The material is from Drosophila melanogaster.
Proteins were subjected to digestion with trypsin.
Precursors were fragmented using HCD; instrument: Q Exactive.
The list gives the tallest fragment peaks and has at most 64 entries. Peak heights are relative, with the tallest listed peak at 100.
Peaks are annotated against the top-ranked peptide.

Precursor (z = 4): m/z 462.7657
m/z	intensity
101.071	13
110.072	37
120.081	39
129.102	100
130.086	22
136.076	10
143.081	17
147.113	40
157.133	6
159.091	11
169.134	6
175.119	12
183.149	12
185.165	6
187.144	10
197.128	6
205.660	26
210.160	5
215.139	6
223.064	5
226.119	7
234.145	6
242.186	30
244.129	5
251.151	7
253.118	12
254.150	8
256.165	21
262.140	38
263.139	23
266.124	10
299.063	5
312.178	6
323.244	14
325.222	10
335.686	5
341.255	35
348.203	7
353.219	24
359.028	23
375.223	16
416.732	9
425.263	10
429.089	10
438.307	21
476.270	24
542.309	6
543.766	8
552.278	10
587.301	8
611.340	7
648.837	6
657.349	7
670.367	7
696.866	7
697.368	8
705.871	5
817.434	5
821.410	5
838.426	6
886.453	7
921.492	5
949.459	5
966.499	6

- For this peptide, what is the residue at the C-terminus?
  Lysine (K).

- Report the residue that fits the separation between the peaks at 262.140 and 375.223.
  Gap: 113.083 | Match: leucine or isoleucine (L/I) | Residue mass: 113.084

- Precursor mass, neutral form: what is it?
  1847.034 Da = 4 × (m/z − 1.00728).

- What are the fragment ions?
  147.113 (y1); 262.140 (y2); 375.223 (y3); 476.270 (y4); 838.426 (y7); 552.278 (y9++); 657.349 (y11++); 705.871 (y12++); 242.186 (b2); 341.255 (b3); 438.307 (b4); 129.102 (y1-H2O); 130.086 (y1-NH3); 244.129 (y2-H2O); 587.301 (y5-NH3); 821.410 (y7-NH3); 949.459 (y8-NH3); 543.766 (y9-NH3++); 648.837 (y11-NH3++); 696.866 (y12-H2O++); 323.244 (b3-H2O); 169.134 (internal-VP-CO); 187.144 (internal-TL-CO); 197.128 (internal-VP); 215.139 (internal-TL); 251.151 (internal-IH); 266.124 (internal-HQ); 325.222 (internal-KVP); 348.203 (internal-PIH); 542.309 (internal-PPPIH); 670.367 (internal-PPPIHQ); 101.071 (Imm-Q); 110.072 (Imm-H); 120.081 (Imm-F); 697.368 (y12-H2O++ iso1)

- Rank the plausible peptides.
  LKVPPPIHQFSQTLDK
Assignment confidence: confident
Other possibilities: nothing close

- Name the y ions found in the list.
  y1, y2, y3, y4, y7, y9, y11 and y12.

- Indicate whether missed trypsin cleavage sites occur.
  The sequence shows 1: after K2.

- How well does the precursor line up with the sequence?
  Expected m/z 462.7649; deviation +1.7 ppm.